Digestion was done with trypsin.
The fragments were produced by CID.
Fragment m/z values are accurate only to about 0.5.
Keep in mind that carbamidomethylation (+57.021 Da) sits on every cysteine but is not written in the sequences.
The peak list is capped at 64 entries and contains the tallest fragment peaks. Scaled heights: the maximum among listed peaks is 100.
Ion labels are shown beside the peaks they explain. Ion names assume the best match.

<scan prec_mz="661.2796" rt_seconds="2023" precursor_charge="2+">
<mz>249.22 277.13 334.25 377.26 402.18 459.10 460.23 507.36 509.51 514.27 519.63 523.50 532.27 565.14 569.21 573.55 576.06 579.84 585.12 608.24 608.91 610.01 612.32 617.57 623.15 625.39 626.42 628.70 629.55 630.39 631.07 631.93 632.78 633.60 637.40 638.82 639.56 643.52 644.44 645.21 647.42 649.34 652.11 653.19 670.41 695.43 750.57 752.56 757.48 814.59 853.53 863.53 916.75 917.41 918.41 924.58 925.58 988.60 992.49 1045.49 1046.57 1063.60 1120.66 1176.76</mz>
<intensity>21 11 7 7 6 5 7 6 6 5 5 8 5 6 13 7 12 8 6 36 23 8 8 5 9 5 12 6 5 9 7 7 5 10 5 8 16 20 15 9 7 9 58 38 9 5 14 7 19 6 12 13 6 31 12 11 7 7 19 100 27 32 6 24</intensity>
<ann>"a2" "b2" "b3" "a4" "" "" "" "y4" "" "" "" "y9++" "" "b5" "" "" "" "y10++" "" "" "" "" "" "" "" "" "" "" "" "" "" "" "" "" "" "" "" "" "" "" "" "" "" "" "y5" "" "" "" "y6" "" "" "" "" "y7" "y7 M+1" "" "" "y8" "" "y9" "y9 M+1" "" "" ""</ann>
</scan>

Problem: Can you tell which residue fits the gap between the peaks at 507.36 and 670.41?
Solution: The gap is 163.05, which matches tyrosine (Y), residue mass 163.06.

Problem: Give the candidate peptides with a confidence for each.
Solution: YLGACSYECAK
Est. probability: 0.99

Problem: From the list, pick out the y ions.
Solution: y4, y5, y6, y7, y8, y9 and y10.

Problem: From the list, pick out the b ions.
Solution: b2, b3 and b5.

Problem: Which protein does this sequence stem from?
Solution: tRNA uridine(34) hydroxylase (trhO, A6QKH7), residues 277 to 287.

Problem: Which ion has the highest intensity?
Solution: Identity of m/z 1045.49: y9 - the last 9 residues (GACSYECAK), charge 1+.